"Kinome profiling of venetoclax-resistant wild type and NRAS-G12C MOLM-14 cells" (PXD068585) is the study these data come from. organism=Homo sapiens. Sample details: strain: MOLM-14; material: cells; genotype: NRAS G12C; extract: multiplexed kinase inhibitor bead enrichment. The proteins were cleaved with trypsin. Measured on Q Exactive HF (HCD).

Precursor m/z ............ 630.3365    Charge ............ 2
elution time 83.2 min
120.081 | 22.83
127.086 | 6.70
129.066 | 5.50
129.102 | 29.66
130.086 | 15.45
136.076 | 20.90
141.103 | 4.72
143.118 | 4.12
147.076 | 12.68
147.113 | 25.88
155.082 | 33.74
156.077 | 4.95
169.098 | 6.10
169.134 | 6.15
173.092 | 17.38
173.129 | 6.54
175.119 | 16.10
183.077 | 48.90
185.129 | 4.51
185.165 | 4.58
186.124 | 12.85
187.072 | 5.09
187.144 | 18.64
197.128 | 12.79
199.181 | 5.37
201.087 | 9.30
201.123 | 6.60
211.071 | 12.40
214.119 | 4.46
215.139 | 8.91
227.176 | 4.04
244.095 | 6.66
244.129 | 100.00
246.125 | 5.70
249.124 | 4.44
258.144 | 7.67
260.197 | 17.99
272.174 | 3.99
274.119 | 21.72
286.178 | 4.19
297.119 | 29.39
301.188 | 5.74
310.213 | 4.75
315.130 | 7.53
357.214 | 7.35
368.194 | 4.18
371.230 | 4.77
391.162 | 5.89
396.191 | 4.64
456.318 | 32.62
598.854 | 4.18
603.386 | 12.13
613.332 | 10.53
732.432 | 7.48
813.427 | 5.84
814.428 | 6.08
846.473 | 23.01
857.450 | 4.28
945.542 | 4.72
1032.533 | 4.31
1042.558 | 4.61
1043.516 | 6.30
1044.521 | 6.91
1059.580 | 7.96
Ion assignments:
147.11  y1
260.20  y2
456.32  y4
603.39  y5
732.43  y6
846.47  y7
945.54  y8
1059.58  y9
201.09  b2
315.13  b3
129.10  y1-H2O
130.09  y1-NH3
1042.56  y9-NH3
183.08  b2-H2O
297.12  b3-H2O
396.19  b4-H2O
173.09  a2
310.21  internal-PVL
391.16  internal-NEF
120.08  imm. F
ID: (ac)-SANVNEFPVLK 80%; or other 20%
Observed mass: 1258.658 Da